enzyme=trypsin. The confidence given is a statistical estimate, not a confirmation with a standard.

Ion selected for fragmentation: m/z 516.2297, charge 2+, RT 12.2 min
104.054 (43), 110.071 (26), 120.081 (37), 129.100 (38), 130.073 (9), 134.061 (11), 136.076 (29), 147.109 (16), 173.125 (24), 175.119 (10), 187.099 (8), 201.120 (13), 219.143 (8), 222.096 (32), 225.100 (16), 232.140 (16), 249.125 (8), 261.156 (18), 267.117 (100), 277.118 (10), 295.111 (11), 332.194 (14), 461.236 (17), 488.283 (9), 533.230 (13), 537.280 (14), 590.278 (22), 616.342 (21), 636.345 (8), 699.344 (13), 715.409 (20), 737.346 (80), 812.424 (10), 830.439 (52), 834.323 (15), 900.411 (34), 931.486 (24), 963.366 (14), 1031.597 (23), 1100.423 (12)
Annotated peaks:
mz,ion
261.16,y2
332.19,y3
461.24,y4
590.28,y5
737.35,y6
900.41,y7
295.11,b2
267.12,a2
249.13,int FE-CO
277.12,int FE
104.05,imm M
120.08,imm F
136.08,imm Y
Best candidate: MYFEEANK
Match probability: 99%
Mods: none; Elemental formula: C46H66N10O15S; Mass error: +1.8 ppm; Intensity explained: 47%; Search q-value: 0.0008; Neutral mass: 1030.445 Da; Peptide ends: one end was not made by the enzyme